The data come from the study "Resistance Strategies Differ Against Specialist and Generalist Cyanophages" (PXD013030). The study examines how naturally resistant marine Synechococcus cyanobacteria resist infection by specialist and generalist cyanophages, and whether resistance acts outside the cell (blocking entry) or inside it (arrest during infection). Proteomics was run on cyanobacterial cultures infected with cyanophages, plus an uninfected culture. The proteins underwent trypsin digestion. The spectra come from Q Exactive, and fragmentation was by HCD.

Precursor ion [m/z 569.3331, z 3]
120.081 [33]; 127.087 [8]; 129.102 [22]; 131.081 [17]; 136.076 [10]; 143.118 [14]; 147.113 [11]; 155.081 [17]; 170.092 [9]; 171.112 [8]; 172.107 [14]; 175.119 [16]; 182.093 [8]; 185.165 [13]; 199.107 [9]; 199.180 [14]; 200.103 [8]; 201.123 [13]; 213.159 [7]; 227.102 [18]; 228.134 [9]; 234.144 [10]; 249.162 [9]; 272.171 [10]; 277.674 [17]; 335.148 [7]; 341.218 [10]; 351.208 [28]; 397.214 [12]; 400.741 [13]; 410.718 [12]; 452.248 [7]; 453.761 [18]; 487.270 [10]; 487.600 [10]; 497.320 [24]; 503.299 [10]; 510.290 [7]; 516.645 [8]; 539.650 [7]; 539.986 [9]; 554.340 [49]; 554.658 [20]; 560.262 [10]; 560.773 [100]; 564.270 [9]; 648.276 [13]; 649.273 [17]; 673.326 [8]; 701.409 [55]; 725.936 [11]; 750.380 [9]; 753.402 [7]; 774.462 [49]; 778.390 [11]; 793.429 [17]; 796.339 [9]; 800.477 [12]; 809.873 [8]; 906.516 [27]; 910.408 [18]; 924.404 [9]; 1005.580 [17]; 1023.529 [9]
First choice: [Carbamidomethyl]-TPLRPGGGIVFGPKPR
Match confidence: 80%
Could also be: none of these, 20%
Annotated peaks: 120.081 -> imm(F); 127.087 -> internal PG-CO; 131.081 -> a1; 143.118 -> internal GI-CO; 155.081 -> internal PG; 171.112 -> internal GI; 175.119 -> y1; 185.165 -> internal IV-CO; 213.159 -> internal IV; 228.134 -> a2; 249.162 -> y4 2+; 272.171 -> y2; 277.674 -> y5 2+; 341.218 -> a3; 351.208 -> y6 2+; 400.741 -> y7 2+; 453.761 -> b9 2+; 497.320 -> y4; 503.299 -> b10 2+; 516.645 -> y15 3+; 554.340 -> y5; 701.409 -> y6; 725.936 -> y14 2+; 774.462 -> y15 2+; 793.429 -> b8; 800.477 -> y7; 906.516 -> b9; 1005.580 -> b10